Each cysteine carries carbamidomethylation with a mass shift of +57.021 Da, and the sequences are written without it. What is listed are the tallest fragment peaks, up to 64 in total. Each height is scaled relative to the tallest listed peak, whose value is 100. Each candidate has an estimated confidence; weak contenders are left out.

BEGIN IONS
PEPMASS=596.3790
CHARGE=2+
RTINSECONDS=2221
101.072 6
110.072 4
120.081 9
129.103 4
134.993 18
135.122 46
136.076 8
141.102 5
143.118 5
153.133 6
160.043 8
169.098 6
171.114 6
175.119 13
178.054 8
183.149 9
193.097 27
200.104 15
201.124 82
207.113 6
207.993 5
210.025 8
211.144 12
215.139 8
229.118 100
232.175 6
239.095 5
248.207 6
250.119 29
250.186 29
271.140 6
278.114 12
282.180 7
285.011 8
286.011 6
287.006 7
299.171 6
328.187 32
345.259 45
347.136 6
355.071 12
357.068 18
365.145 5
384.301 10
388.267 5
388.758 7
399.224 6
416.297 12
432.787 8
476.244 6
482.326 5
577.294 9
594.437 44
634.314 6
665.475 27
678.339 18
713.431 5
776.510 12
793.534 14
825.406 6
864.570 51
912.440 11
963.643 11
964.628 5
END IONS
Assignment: DLVAQAPLK(+6.02)PK(+6.02) [99%]
PTMs: a heavy SILAC label on K9 and a heavy SILAC label on K11
Mass error: +0.7 ppm
Bond coverage: 8 of 10
Protein match: Metastasis-associated protein MTA2 (Mta2, Q9R190)
Residues: 523-533
Species: Mus musculus
Observed mass: 1190.743 Da
Fragment annotation: y1 +K(+6.02) 153.133; y2 +P 250.186; y3 +K(+6.02) 384.301; y5 +PL 594.437; y6 +A 665.475; y7 +Q 793.534; y8 +A 864.570; y8^2+ 432.787; y9 +V 963.643; y9^2+ 482.326; b2 +DL 229.118; b3 +V 328.187; b4 +A 399.224; y1-H2O 135.122; y2-H2O 232.175; y7-NH3 776.510; y7-NH3^2+ 388.758; a2 201.124; internal AP-CO 141.102; internal VA-CO 143.118; internal AP 169.098; internal VA 171.114; internal PL-CO 183.149; internal AQ 200.104; internal PL 211.144; internal LK(+6.02) 248.207; internal AQA 271.140; internal APL 282.180; internal VAQ 299.171; internal PLK(+6.02) 345.259; internal APLK(+6.02) 416.297; Q immonium 101.072

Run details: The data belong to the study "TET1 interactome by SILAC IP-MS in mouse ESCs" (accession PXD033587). Biological source: Mus musculus. Recorded for this sample: material: embryonic stem cells; silac mix: Tet1 FLAG IP (light) vs empty vector IP (heavy). The peptides result from digestion with trypsin. Which instrument and fragmentation? LTQ Orbitrap Velos and HCD.